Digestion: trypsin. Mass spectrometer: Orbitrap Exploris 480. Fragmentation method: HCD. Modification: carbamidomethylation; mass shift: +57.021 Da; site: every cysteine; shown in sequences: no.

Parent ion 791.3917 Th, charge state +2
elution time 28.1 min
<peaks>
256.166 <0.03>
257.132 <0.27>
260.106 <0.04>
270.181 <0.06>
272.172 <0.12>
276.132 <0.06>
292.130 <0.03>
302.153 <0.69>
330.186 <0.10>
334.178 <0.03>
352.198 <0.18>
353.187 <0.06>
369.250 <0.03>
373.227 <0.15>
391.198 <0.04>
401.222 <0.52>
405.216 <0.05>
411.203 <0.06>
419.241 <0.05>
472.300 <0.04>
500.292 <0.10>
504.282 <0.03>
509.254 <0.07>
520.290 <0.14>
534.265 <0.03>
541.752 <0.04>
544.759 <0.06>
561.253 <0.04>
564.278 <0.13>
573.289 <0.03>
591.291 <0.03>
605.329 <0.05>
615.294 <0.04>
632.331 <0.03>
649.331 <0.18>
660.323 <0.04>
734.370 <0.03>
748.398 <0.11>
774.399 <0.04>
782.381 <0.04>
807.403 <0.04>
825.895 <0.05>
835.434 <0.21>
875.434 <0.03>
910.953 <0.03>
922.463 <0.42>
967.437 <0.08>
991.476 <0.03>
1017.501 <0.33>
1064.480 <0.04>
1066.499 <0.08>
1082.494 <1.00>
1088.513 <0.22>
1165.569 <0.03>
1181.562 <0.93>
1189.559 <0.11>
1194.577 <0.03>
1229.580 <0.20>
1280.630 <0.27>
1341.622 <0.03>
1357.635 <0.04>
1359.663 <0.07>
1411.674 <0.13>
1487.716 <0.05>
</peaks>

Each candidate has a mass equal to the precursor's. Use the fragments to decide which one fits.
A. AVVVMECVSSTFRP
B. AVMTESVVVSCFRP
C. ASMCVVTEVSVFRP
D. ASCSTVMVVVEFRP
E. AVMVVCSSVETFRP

Best fit: E

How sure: firm
Identified fragments: 272.172 y2 | 419.241 y3 | 520.290 y4 | 649.331 y5 | 748.398 y6 | 835.434 y7 | 922.463 y8 | 1082.494 y9 | 541.752 y9 2+ | 1181.562 y10 | 591.291 y10 2+ | 1280.630 y11 | 1411.674 y12 | 302.153 b3 | 401.222 b4 | 500.292 b5 | 660.323 b6 | 1064.480 y9-H2O | 373.227 a4 | 632.331 a6 | 782.381 precursor-H2O 2+ | 260.106 internal VC | 330.186 internal VMV | 534.265 internal ETFR